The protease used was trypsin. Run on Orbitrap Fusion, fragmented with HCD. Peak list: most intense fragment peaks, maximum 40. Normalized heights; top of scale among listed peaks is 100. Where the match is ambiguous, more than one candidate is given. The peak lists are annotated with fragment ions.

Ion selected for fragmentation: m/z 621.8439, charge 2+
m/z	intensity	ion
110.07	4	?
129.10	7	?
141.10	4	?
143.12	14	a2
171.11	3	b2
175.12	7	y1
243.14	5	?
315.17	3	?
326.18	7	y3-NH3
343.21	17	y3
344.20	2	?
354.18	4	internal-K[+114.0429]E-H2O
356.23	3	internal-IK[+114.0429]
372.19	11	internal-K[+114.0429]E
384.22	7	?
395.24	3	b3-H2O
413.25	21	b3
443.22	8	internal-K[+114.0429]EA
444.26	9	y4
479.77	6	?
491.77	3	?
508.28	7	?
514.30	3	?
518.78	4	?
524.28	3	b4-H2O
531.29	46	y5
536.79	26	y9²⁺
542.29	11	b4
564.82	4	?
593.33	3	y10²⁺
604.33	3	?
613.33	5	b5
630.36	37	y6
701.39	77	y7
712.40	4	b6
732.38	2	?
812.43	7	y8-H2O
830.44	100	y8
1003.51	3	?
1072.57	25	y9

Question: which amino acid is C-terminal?
Arginine, written R.

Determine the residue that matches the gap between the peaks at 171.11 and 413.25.
gap=242.14; residue=lysine (K) with a diglycine remnant of ubiquitin; residue mass=242.14

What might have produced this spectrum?
GIK[+114.0429]EAVSTPAR
How sure: 99%
Could also be: nothing close

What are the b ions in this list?
b2, b3, b4, b5 and b6.

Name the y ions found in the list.
y1, y3, y4, y5, y6, y7, y8, y9 and y10.

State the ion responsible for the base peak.
Ion y8 is the peak at m/z 830.44: the last 8 residues (EAVSTPAR), charge 1+.